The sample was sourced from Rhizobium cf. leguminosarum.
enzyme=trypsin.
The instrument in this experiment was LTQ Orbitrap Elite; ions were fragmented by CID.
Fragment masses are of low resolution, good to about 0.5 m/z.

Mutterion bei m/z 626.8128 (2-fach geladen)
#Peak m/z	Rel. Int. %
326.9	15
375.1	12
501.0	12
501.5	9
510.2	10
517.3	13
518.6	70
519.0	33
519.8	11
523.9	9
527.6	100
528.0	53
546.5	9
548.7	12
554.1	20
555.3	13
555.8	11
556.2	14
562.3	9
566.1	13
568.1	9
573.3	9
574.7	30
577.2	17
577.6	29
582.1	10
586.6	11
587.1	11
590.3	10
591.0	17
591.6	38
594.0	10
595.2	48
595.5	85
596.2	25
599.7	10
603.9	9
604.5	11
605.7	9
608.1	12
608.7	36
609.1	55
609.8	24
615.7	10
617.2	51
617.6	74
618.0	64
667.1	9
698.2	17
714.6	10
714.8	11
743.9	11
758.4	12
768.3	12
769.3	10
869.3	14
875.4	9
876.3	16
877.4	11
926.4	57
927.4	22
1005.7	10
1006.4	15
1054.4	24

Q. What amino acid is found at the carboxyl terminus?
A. Lysine, K.

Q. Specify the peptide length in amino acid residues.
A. Length: 12 residues.

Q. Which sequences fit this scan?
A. VVQGTTTM(ox)QSGK
Match probability: 0.99
Alternative assignments: -

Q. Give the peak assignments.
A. 566.1 y5, 667.1 y6, 768.3 y7, 869.3 y8, 926.4 y9, 1054.4 y10, 527.6 y10++, 617.6 precursor-H2O++, 927.4 y9 13C

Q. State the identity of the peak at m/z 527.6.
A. The peak at m/z 527.6 is assigned to y10++, which represents the last 10 residues (QGTTTMQSGK), charge 2+.

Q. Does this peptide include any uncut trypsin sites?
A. The peptide contains none.